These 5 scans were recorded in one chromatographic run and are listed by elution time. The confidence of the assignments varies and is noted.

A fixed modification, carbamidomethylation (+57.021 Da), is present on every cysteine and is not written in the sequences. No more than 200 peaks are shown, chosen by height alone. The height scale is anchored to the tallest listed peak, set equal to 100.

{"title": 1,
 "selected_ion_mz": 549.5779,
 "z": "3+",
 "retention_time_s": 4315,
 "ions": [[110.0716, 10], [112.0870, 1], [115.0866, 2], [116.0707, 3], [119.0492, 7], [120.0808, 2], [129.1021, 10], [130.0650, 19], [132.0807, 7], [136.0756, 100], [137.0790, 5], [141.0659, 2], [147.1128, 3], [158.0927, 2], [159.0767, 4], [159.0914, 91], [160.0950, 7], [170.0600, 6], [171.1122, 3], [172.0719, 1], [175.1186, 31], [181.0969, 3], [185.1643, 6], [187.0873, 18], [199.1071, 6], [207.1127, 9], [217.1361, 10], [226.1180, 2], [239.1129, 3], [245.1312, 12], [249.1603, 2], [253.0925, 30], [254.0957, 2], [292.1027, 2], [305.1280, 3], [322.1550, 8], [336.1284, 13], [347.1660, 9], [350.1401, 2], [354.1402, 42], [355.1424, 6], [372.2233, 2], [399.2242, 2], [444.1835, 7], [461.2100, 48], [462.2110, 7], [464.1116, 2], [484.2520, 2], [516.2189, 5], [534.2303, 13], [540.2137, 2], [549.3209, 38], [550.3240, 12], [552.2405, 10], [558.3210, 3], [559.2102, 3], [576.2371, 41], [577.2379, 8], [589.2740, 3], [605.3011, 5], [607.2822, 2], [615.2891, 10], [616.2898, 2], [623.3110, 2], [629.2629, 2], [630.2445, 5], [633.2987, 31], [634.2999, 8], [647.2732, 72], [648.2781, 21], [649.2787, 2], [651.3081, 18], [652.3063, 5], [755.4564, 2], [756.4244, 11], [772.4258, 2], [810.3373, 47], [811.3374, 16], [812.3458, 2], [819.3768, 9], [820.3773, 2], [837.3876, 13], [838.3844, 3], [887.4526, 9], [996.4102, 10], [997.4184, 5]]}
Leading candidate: DHTPN[Deamidated]VWFADNGDR via the M+2 peak 60%; or DHTPNVWFADNGDR via the M+3 peak 25%
Either deamidation, or the instrument picked a heavier isotope.
Fragment assignments (best match):
159.0914,imm(W)
647.2732,y6
461.2100,y4
354.1402,b3
576.2371,y5
175.1186,y1
253.0925,b2
648.2781,y6 isotope
336.1284,b3-H2O
110.0716,imm(H)
347.1660,y3
577.2379,y5 isotope
160.0950,imm(W) isotope
462.2110,y4 isotope
444.1835,y4-NH3
199.1071,int. TP
355.1424,b3 isotope
630.2445,y6-NH3
181.0969,int. TP-H2O
239.1129,int. HT
559.2102,y5-NH3
171.1122,int. TP-CO
158.0927,y1-NH3
649.2787,y6 2nd isotope
629.2629,y6-H2O
254.0957,b2 isotope
120.0808,imm(F)
112.0870,imm(R-NH3)
172.0719,int. NG

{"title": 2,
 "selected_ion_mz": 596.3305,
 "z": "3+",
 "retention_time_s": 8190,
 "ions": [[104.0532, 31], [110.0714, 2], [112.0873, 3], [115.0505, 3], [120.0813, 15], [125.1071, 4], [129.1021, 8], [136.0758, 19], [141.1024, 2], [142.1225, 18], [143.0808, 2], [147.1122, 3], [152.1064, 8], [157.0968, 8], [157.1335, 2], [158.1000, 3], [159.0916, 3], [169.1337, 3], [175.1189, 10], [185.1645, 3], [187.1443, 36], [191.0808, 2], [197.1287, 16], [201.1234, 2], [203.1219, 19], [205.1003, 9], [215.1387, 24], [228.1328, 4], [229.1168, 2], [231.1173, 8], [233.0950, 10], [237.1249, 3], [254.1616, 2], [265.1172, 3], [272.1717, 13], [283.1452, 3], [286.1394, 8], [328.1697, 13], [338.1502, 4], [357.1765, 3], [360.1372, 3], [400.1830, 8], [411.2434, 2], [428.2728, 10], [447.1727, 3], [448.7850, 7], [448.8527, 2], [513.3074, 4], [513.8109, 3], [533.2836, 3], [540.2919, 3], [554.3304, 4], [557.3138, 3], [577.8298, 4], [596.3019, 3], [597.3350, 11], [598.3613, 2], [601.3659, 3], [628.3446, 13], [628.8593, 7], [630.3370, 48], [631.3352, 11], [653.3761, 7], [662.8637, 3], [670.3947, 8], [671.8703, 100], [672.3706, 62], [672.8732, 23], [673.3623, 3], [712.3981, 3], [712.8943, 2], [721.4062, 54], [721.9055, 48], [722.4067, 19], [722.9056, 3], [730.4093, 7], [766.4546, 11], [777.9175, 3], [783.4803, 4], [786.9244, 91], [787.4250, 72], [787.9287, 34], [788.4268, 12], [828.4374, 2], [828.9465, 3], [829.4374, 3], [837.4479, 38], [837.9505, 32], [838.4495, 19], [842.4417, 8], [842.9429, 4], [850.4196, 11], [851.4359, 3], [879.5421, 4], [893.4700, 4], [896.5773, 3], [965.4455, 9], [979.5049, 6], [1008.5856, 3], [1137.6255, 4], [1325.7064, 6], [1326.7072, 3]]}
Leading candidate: no confident match

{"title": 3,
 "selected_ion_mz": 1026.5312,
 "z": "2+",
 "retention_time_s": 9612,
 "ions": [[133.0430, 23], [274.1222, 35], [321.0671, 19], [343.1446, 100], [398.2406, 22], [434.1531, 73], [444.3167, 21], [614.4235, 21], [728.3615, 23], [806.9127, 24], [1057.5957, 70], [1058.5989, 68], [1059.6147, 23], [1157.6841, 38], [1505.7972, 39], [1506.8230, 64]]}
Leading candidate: ICCLGAGYVGGPTMAVIALK via the M+1 peak 45%; or ICCIGAGYVGGPTMAVIALK via the M+1 peak 45%
The I/L forms fit the peaks equally well.
Fragment assignments (best match):
434.1531,b3
274.1222,b2
133.0430,imm(C(cam))
614.4235,y6
444.3167,y4

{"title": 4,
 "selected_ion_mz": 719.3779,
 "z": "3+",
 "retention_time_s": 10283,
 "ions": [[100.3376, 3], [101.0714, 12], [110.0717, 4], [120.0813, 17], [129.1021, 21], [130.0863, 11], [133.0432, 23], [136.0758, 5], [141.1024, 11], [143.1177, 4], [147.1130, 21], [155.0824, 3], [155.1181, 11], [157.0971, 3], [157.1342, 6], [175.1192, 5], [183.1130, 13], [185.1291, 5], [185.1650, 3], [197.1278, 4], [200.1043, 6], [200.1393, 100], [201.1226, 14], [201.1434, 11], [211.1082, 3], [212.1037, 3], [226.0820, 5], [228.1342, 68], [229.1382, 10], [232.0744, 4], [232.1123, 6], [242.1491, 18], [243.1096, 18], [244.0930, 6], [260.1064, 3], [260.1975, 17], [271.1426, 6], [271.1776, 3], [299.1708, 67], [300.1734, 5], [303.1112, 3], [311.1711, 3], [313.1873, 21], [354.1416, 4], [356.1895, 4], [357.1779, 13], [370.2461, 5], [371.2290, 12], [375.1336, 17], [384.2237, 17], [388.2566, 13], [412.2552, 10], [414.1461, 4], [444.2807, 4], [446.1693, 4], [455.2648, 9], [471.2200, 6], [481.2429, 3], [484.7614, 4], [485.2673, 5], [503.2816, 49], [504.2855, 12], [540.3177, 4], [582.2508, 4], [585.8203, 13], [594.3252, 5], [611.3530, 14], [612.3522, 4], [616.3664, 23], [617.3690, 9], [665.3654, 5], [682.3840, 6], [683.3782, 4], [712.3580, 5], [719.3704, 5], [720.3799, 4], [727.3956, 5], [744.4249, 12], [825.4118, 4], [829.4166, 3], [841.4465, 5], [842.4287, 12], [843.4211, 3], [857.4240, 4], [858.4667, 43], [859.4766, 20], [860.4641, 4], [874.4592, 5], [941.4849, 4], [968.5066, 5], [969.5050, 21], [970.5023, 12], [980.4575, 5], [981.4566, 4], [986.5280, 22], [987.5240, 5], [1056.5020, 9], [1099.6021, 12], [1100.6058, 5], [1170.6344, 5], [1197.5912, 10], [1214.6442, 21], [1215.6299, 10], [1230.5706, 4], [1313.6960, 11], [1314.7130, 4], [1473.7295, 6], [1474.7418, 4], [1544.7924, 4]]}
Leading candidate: NIAIQAACVDLQNQIDQLK via the M+1 peak 99%
Theoretical neutral mass: 2154.1103 Da | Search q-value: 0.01 | From protein: Pre-mRNA-splicing factor (SHCRBa_261_O20_F_50, A0A059PZ63)
Fragment assignments:
200.1393,a2
228.1342,b2
299.1708,b3
503.2816,y4
858.4667,y7
616.3664,y5
133.0432,imm(C(cam))
986.5280,y8
147.1130,y1
129.1021,y1-H2O
313.1873,int. AIQ
1214.6442,y10
969.5050,y8-NH3
859.4766,y7 isotope
243.1096,int. QN
242.1491,int. IQ
375.1336,int. CVD
384.2237,int. AIQA
260.1975,y2
611.3530,b6
388.2566,y3
357.1779,int. DLQ
504.2855,y4 isotope
970.5023,y8-NH3 isotope
1099.6021,y9
744.4249,y6
371.2290,y3-NH3
101.0714,imm(Q)
842.4287,b8
1313.6960,y11
130.0863,y1-NH3
201.1434,a2 isotope
412.2552,b4
229.1382,b2 isotope
1197.5912,y10-NH3
1056.5020,b10
617.3690,y5 isotope
232.1123,int. CV-CO
682.3840,b7
1473.7295,y12
157.1342,int. IA-CO
244.0930,int. DQ
200.1043,int. QA
271.1426,int. QAA
471.2200,int. DLQN
185.1291,int. IA
665.3654,b7-NH3
968.5066,y8-H2O
1100.6058,y9 isotope
370.2461,y3-H2O
594.3252,b6-NH3
727.3956,y6-NH3
300.1734,b3 isotope
485.2673,y4-H2O
987.5240,y8 isotope
841.4465,y7-NH3
540.3177,b5
1474.7418,y12 isotope
484.7614,y8-H2O 2+
232.0744,int. AC
941.4849,b9
612.3522,b6 isotope
1544.7924,y13
446.1693,int. ACVD
303.1112,int. AAC
260.1064,int. CV
211.1082,b2-NH3
271.1776,a3

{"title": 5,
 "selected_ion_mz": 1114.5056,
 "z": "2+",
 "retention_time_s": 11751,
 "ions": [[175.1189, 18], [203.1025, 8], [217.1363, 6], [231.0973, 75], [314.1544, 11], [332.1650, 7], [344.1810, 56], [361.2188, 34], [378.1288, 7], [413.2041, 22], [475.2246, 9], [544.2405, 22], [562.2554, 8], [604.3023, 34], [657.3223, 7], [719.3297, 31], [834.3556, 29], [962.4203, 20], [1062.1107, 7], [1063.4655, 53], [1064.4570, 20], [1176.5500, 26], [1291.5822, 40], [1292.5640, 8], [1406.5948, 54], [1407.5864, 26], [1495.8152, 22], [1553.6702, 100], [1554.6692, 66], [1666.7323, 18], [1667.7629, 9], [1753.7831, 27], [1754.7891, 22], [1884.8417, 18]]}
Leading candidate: TE[Methyl]VMSIFDDLTQDDQDSVR 40%
Fragment assignments:
1553.6702,y13
1554.6692,y13 isotope
344.1810,b3
1406.5948,y12
1063.4655,y9
1291.5822,y11
361.2188,y3
604.3023,y5
719.3297,y6
834.3556,y7
1753.7831,y15
1407.5864,y12 isotope
1176.5500,y10
544.2405,b5-H2O
1754.7891,y15 isotope
962.4203,y8
1884.8417,y16
175.1189,y1
1666.7323,y14
314.1544,int. MSI-H2O
475.2246,b4
562.2554,b5
332.1650,int. MSI
378.1288,int. FDD
657.3223,b6-H2O

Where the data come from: Proteolysis: trypsin. The instrument was Q Exactive.